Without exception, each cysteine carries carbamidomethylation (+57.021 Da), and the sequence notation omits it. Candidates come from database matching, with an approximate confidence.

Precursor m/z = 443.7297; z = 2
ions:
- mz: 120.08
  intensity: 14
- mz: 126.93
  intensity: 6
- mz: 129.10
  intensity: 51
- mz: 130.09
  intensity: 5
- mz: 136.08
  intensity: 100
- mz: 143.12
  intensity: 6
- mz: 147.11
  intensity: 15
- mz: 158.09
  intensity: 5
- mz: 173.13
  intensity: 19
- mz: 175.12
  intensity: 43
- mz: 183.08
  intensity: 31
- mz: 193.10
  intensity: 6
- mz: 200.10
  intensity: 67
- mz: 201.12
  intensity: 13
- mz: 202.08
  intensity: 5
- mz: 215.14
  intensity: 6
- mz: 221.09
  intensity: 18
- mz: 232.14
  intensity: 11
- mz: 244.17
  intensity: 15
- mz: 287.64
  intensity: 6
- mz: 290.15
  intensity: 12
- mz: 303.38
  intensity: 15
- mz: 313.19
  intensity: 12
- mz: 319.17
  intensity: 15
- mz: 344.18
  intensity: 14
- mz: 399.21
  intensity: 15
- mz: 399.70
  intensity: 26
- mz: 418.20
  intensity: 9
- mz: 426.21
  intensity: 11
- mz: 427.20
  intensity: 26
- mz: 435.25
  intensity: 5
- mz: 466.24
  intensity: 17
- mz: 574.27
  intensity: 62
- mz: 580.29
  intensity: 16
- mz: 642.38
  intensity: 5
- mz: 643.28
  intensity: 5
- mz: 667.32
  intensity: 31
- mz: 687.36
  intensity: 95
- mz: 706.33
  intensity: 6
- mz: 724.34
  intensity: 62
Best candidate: AQLFHDR, probability 99%
Precursor error: -1.0 ppm; Share of listed intensity explained: 49%; Bond coverage: 5 of 6; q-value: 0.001; Measured neutral mass: 885.445 Da; Stretches of unproven order: A1-Q2
Peak identities: {"120.08": "imm F", "158.09": "y(1)-NH3", "175.12": "y(1)", "183.08": "b(2)-NH3", "200.10": "b(2)", "287.64": "y(4)²⁺", "290.15": "y(2)", "313.19": "b(3)", "344.18": "y(5)²⁺", "399.21": "y(6)-H2O²⁺", "399.70": "y(6)-NH3²⁺", "427.20": "y(3)", "574.27": "y(4)", "580.29": "b(5)-NH3", "687.36": "y(5)"}

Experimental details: Enzymatic digestion was performed using trypsin. Method used for fragmentation: HCD.